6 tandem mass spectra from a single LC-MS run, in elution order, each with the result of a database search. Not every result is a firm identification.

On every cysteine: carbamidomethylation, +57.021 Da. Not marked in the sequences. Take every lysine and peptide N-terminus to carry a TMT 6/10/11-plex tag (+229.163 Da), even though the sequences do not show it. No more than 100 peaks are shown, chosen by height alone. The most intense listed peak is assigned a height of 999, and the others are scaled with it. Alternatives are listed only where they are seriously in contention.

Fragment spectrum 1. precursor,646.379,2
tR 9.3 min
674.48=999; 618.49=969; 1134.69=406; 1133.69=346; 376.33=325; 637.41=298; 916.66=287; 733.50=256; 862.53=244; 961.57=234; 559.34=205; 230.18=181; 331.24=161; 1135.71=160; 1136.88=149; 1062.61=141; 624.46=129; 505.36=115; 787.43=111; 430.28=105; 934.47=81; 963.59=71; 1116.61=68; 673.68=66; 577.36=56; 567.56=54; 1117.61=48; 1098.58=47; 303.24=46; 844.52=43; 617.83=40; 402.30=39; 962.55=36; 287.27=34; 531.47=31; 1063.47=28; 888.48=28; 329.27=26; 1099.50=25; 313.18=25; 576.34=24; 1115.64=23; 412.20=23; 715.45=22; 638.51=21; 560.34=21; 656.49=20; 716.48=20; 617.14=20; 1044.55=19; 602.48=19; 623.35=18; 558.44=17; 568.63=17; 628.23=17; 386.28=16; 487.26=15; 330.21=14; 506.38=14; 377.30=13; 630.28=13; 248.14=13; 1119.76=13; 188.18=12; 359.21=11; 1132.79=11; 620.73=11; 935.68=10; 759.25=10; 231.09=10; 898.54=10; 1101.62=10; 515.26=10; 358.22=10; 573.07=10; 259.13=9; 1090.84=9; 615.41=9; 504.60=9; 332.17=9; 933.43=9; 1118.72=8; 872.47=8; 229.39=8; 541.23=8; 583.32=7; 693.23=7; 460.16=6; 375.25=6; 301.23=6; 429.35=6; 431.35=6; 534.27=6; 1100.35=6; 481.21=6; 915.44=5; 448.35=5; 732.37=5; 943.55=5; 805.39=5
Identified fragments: 376.33: y1 | 505.36: y2 | 618.49: y3 | 733.50: y4 | 862.53: y5 | 961.57: y6 | 331.24: b1 | 430.28: b2 | 559.34: b3 | 674.48: b4 | 787.43: b5 | 916.66: b6 | 715.45: y4-H2O | 844.52: y5-H2O | 412.20: b2-H2O | 656.49: b4-H2O | 303.24: a1 | 402.30: a2 | 531.47: a3 | 888.48: a6 | 637.41: p-H2O²⁺ | 377.30: y1 iso1 | 431.35: b2 iso1 | 506.38: y2 iso1 | 560.34: b3 iso1 | 962.55: y6 iso1
Sequence: TVEDLEK [0.99]
Bonds covered: 6 of 6
From protein: Microtubule-associated protein RP/EB family member 1 (MAPRE1, Q15691)

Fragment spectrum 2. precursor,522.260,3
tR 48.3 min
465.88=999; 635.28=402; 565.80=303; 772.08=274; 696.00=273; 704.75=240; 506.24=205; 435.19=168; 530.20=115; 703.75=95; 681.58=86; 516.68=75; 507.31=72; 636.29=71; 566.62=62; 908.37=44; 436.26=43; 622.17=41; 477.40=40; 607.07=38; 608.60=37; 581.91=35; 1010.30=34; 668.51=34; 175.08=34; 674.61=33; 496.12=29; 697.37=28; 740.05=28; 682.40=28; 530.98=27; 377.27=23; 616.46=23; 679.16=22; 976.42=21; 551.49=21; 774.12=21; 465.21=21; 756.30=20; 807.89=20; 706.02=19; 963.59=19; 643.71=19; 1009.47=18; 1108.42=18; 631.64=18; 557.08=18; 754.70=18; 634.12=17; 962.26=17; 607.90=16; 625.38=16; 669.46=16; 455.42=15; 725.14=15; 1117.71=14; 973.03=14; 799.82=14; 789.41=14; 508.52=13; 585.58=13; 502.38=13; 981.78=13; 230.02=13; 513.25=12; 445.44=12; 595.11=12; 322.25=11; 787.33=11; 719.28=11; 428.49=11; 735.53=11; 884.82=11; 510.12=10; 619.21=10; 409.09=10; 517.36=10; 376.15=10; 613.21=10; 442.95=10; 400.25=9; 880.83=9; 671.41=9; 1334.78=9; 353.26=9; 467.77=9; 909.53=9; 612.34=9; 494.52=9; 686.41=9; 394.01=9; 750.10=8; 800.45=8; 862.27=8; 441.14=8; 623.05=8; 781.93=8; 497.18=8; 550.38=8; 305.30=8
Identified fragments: 175.08: y1 | 435.19: y3 | 465.88: y7²⁺ | 530.20: y8²⁺ | 377.27: b1 | 506.24: b2 | 635.28: b3 | 565.80: b7²⁺ | 622.17: b8²⁺ | 696.00: b9²⁺ | 976.42: b6-NH3 | 436.26: y3 iso1 | 507.31: b2 iso1 | 636.29: b3 iso1
Sequence: FEELNMDLFR, carrying a sodium ion in place of a proton (+21.982 Da) at an undetermined site [0.90]
From protein: Endoplasmic reticulum chaperone BiP (HSPA5, P11021)

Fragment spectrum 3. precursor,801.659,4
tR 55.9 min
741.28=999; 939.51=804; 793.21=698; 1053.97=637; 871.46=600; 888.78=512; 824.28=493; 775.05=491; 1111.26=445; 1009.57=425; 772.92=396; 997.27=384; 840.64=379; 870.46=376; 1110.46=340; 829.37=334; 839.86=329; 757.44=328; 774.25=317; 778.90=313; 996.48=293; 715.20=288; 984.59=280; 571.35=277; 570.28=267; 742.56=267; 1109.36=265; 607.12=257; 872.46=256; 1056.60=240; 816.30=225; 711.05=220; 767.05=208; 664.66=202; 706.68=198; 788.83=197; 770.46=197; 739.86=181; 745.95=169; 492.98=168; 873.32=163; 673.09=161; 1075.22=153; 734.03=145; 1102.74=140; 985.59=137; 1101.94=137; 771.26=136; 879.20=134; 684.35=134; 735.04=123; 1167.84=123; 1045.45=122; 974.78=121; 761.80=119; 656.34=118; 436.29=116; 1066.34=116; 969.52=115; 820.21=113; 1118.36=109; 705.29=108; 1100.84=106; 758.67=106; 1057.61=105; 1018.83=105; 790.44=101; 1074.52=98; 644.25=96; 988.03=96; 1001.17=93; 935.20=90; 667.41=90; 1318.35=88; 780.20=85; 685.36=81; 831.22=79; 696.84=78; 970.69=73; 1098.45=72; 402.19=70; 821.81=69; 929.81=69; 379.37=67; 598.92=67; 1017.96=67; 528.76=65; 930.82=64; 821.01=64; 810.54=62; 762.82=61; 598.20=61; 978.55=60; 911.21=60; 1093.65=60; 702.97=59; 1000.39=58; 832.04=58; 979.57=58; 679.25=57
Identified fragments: none
Sequence: unknown

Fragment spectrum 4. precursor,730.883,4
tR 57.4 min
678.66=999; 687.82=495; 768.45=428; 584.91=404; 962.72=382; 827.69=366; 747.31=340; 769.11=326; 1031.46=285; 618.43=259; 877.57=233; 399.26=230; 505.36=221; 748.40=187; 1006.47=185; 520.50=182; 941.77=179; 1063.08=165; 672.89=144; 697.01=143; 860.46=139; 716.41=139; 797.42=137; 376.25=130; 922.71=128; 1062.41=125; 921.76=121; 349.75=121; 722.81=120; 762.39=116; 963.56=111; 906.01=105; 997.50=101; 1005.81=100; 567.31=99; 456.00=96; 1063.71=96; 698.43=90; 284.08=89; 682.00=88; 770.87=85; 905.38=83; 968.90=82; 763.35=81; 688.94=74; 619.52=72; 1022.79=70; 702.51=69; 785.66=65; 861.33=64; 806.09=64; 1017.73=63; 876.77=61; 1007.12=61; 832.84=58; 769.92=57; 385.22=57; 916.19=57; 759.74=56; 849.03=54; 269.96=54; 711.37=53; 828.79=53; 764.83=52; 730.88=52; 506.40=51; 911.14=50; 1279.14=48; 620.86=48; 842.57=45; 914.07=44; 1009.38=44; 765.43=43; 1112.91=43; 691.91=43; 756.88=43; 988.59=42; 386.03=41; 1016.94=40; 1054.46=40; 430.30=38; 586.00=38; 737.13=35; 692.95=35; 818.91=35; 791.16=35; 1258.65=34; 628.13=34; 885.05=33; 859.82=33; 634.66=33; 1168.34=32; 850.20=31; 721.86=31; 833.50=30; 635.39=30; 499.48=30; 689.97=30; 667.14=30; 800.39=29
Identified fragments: none
Sequence: not identified

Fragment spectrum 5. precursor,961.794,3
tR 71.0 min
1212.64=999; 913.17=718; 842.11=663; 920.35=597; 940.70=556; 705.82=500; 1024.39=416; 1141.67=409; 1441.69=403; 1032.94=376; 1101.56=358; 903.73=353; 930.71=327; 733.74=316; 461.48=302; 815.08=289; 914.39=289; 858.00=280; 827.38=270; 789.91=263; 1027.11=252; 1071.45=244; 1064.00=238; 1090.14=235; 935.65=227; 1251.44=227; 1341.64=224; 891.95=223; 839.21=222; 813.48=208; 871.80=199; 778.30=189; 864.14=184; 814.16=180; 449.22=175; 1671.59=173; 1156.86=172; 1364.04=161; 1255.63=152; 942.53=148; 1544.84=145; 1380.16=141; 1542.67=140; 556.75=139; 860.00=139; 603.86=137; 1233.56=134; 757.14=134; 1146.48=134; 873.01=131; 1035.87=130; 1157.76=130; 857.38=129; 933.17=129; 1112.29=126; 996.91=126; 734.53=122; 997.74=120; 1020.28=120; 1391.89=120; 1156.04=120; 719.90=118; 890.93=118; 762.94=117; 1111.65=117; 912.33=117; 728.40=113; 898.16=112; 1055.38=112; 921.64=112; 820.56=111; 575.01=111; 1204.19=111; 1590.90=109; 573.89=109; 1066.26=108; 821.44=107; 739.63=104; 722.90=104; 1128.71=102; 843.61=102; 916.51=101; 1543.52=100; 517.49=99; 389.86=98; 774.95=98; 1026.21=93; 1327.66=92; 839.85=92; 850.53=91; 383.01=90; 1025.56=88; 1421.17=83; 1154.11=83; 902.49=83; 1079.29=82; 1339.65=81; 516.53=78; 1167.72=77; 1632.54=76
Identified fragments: 461.48: y4 | 842.11: y7 | 913.17: y8 | 1141.67: y10 | 1327.66: y11 | 1441.69: y12 | 1542.67: y13 | 1671.59: y14 | 930.71: y16²⁺ | 1064.00: y19²⁺ | 1128.71: y20²⁺ | 1024.39: b8 | 1111.65: b9 | 1212.64: b10 | 1341.64: b11 | 1090.14: b18²⁺ | 1255.63: b21²⁺ | 920.35: b15-H2O²⁺ | 1025.56: b8 iso1 | 1543.52: y13 iso1
Sequence: GVEIEGPLSTETNWDIAHMISGFE + a sodium ion in place of a proton (+21.982 Da) (site open) [0.90]
From protein: Proteasome subunit beta type-4 (PSMB4, P28070)

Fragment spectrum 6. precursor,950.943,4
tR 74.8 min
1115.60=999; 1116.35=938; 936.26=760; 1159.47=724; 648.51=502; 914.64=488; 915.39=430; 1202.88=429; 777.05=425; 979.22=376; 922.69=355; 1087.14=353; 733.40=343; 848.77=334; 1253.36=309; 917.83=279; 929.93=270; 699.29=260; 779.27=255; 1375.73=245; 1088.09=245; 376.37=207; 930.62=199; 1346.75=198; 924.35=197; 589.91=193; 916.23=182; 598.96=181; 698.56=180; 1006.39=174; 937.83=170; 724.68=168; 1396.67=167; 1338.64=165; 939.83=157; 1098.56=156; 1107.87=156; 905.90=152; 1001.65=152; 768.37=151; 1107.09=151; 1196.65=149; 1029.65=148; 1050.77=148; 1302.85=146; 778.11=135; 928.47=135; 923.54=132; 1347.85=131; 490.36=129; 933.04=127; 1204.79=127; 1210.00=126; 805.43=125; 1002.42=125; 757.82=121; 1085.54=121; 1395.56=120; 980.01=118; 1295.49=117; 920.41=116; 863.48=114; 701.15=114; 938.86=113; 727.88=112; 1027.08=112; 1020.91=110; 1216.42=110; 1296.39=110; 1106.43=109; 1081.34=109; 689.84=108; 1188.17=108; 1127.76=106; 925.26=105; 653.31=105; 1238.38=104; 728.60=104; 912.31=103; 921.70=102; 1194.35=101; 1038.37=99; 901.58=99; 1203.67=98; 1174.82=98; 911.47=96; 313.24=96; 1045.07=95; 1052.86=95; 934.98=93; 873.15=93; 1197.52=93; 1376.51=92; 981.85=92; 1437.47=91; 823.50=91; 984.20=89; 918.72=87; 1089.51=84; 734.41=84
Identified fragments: 376.37: y1 | 490.36: y2 | 653.31: y3 | 768.37: y4 | 928.47: y5 | 930.62: y12²⁺ | 979.22: y13²⁺ | 1029.65: y14²⁺ | 1087.14: y15²⁺ | 1115.60: y16²⁺ | 1159.47: y17²⁺ | 1202.88: y18²⁺ | 1253.36: y19²⁺ | 1302.85: y20²⁺ | 1038.37: b7 | 1196.65: b9 | 648.51: b10²⁺ | 1396.67: b11 | 922.69: b16²⁺ | 1197.52: b9 iso1
Sequence: YWTVGSDSAVTSSGDTPVDFFFEFCDYNK isolated at M+1 [0.99]
Bonds covered: 15 of 28
From protein: Fascin (FSCN1, Q16658)

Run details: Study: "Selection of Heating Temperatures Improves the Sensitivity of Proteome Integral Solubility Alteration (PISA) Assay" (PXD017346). The origin of the sample is Homo sapiens. The study evaluates how the choice of heating temperatures affects the sensitivity of the proteome integral solubility alteration (PISA) thermal shift assay. Human cell line lysate was treated with a ligand (here 10 mM NAD) or control, heated at selected temperatures (52 and 54 °C), and the soluble fractions were compared by TMT-based quantitative proteomics. The sample: material: cell line lysate. enzyme=trypsin. Instrument: Orbitrap Fusion, CID. Expect fragment mass errors of up to 0.5 m/z.